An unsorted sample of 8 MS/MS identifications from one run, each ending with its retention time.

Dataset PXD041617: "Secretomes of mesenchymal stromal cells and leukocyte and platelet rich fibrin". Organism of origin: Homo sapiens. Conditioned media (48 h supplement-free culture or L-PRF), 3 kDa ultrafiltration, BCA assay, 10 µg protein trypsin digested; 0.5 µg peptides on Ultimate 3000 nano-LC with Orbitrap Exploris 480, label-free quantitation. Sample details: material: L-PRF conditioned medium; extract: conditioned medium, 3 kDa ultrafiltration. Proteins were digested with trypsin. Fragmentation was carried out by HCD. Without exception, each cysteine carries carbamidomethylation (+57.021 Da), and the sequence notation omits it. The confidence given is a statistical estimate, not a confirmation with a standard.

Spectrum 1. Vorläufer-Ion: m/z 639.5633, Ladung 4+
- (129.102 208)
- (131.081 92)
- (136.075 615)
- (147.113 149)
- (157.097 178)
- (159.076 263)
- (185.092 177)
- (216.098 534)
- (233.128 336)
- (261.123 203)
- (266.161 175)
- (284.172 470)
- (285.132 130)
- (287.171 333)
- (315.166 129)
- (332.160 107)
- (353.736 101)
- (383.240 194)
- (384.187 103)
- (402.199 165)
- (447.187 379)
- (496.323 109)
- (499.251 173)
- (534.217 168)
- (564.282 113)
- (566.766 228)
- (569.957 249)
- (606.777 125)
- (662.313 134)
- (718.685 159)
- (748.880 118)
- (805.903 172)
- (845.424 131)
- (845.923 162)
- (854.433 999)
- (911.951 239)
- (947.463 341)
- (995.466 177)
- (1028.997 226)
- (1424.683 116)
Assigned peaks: 147.113: y1 +K; 284.172: y2 +H; 383.240: y3 +V; 496.323: y4 +I; 353.736: y6++ +PL; 748.880: y14++; 805.903: y15++ +N; 854.433: y16++ +P; 569.957: y16+++; 911.951: y17++ +D; 947.463: y18++ +A; 1028.997: y19++ +Y; 718.685: y20+++ +P; 159.076: b2 +TG; 216.098: b3 +G; 315.166: b4 +V; 402.199: b5 +S; 499.251: b6 +P; 662.313: b7 +Y; 129.102: y1-H2O; 266.161: y2-H2O; 845.424: y16-H2O++; 845.923: y16-NH3++; 384.187: b5-H2O; 131.081: a2; 287.171: a4; 157.097: int GV; 185.092: int SP; 233.128: int PY-CO; 261.123: int PY; 332.160: int PYA; 447.187: int PYAD; 136.075: Imm-Y
Best hit: TGGVSPYADPNTCRGDSGGPLIVHK, very high, 99%
Eluted at 42.6 min

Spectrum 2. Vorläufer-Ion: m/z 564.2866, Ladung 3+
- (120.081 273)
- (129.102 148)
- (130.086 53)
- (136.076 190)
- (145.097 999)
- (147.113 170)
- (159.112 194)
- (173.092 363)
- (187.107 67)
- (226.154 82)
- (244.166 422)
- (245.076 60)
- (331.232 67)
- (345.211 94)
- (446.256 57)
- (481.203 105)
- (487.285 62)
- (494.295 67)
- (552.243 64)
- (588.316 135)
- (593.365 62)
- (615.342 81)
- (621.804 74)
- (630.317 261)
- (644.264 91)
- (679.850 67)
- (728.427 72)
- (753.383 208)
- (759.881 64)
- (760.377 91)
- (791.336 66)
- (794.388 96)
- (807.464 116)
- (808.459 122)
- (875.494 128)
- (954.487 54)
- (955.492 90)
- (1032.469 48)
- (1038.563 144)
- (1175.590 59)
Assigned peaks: 147.113: y1 +K; 244.166: y2 +P; 345.211: y3 +T; 487.285: y5 +AA; 615.342: y6 +Q; 728.427: y7 +L; 875.494: y8 +F; 1038.563: y9 +Y; 588.316: y10++ +H; 759.881: y13++ +DEV; 173.092: b2 +TA; 129.102: y1-H2O; 130.086: y1-NH3; 226.154: y2-H2O; 145.097: a2; 245.076: int DE; 481.203: int DEVH; 120.081: Imm-F; 136.076: Imm-Y; 760.377: y13++ isotope
Best hit: TADEVHYFLQAATPK, very high, 99%
Eluted at 82.8 min

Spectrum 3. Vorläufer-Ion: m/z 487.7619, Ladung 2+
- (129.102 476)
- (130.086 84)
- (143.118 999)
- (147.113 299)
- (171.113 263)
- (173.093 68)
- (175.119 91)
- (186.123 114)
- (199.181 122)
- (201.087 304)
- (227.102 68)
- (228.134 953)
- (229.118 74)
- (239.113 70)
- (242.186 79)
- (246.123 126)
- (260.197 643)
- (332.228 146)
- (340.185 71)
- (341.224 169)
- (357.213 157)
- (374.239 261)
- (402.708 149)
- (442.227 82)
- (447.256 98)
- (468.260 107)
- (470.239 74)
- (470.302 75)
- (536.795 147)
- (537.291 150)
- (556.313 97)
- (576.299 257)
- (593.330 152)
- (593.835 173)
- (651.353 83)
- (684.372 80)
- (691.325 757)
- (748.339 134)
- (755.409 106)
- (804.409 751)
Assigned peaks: 147.113: y1 +K; 332.228: y3 +GK; 447.256: y4 +D; 576.299: y5 +E; 691.325: y6 +D; 804.409: y7 +L; 402.708: y7++; 171.113: b2 +GL; 129.102: y1-H2O; 130.086: y1-NH3; 143.118: a2; 186.123: int GK; 229.118: int LD
Best hit: GLLDEDGKK, very high, 99%
Eluted at 25.5 min

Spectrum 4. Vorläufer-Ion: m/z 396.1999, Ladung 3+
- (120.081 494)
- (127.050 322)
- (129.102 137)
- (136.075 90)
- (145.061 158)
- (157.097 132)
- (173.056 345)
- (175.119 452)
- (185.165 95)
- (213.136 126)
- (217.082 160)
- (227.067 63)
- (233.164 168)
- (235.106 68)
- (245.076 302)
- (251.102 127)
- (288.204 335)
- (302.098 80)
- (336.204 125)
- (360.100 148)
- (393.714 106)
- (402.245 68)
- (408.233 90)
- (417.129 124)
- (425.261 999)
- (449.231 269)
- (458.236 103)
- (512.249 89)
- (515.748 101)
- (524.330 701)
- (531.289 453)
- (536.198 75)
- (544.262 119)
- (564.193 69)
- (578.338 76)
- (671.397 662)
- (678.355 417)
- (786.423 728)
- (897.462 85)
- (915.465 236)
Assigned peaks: 175.119: y1 +R; 288.204: y2 +L; 425.261: y3 +H; 213.136: y3++; 524.330: y4 +V; 671.397: y5 +F; 336.204: y5++; 786.423: y6 +D; 393.714: y6++; 915.465: y7 +E; 458.236: y7++; 515.748: y8++ +D; 544.262: y9++ +G; 157.097: b2 +VG; 408.233: y3-NH3; 897.462: y7-H2O; 449.231: y7-H2O++; 129.102: a2; 145.061: int GD-CO; 173.056: int GD; 217.082: int DE-CO; 227.067: int DE-H2O; 245.076: int DE; 302.098: int GDE; 360.100: int DED; 120.081: Imm-F
Best hit: VGDEDFVHLR, very high, 99%
Eluted at 49.2 min

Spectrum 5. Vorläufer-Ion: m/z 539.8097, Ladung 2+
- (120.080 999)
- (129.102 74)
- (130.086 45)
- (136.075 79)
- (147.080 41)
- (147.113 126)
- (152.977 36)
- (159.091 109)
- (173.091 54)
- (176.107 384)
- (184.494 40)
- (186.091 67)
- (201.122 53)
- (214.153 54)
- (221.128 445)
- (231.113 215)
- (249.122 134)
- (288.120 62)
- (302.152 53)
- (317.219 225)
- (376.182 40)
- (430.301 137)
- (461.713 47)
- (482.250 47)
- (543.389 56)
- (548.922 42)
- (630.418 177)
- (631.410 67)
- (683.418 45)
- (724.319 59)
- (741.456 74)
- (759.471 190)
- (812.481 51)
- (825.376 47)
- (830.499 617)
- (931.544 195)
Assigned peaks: 147.113: y1 +K; 317.219: y3 +GL; 430.301: y4 +I; 543.389: y5 +L; 630.418: y6 +S; 759.471: y7 +E; 830.499: y8 +A; 931.544: y9 +T; 249.122: b2 +FT; 129.102: y1-H2O; 130.086: y1-NH3; 741.456: y7-H2O; 812.481: y8-H2O; 231.113: b2-H2O; 302.152: b3-H2O; 221.128: a2; 173.091: int TA; 201.122: int SL; 288.120: int AES; 120.080: Imm-F
Best hit: FTAESLIGLK, very high, 99%
Eluted at 93.1 min

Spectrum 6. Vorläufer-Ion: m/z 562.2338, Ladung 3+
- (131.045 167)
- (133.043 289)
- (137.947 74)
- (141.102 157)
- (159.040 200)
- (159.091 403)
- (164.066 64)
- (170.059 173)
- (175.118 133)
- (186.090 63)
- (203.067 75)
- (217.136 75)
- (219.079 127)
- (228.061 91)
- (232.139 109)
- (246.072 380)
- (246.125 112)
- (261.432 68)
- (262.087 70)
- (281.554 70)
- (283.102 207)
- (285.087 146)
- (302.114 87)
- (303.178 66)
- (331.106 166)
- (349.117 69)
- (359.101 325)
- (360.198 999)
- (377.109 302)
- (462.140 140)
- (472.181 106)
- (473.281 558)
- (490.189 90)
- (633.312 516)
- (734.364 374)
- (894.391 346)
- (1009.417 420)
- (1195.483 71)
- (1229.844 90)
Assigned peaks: 175.118: y1 +R; 232.139: y2 +G; 303.178: y3 +A; 360.198: y4 +G; 473.281: y5 +I; 633.312: y6 +C; 734.364: y7 +T; 894.391: y8 +C; 1009.417: y9 +D; 1195.483: y10 +W; 159.040: b1 +[Carbamyl]-D; 246.072: b2 +S; 377.109: b3 +M; 490.189: b4 +I; 228.061: b2-H2O; 359.101: b3-H2O; 472.181: b4-H2O; 131.045: a1; 349.117: a3; 219.079: int SM; 262.087: int CT; 302.114: int WD; 462.140: int WDC; 133.043: Imm-C(cam); 159.091: Imm-W
Best hit: [Carbamyl]-DSMIWDCTCIGAGR, high, 90%
Eluted at 123.9 min

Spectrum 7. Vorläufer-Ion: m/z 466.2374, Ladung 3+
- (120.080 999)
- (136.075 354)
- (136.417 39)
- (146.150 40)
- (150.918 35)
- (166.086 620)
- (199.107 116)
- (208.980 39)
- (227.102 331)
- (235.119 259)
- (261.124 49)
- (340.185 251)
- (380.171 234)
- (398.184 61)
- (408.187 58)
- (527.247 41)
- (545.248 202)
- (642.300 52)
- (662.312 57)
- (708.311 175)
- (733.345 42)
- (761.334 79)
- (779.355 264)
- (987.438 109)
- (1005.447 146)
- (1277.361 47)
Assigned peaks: 166.086: y1 +F; 235.119: b2 +HP; 398.184: b3 +Y; 545.248: b4 +F; 708.311: b5 +Y; 779.355: b6 +A; 1005.447: b8 +PE; 380.171: b3-H2O; 527.247: b4-H2O; 761.334: b6-H2O; 987.438: b8-H2O; 199.107: int PE-CO; 227.102: int PE; 261.124: int PY; 340.185: int PEL; 120.080: Imm-F; 136.075: Imm-Y
Best hit: HPYFYAPELLF, very high, 99%
Eluted at 144.4 min

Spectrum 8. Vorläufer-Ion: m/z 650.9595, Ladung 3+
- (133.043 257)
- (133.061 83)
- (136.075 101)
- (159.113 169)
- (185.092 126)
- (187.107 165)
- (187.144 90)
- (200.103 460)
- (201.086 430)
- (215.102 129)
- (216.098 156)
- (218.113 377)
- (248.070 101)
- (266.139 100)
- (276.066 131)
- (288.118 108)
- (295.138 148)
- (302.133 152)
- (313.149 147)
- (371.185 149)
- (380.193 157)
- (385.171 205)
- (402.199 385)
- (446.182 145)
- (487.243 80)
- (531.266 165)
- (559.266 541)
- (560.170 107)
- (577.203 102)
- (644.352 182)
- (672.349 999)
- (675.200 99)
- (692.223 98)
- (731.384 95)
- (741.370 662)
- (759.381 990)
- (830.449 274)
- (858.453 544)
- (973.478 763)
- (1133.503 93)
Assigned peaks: 218.113: y2 +QA; 402.199: y4 +PS; 446.182: b3 +CRE; 559.266: b4 +I; 672.349: b5 +L; 759.381: b6 +S; 380.193: b6++; 858.453: b7 +V; 973.478: b8 +D; 487.243: b8++; 1133.503: b9 +C; 200.103: y2-H2O; 201.086: y2-NH3; 288.118: y3-NH3; 385.171: y4-NH3; 741.370: b6-H2O; 371.185: b6-H2O++; 133.043: a1; 644.352: a5; 731.384: a6; 159.113: int SV-CO; 185.092: int PS; 187.107: int SV; 215.102: int VD; 216.098: int TN; 248.070: int CS; 276.066: int DC; 295.138: int PSQ-H2O; 302.133: int SVD; 313.149: int PSQ
Best hit: CREILSVDCSTNNPSQA, very high, 99%
Eluted at 47.7 min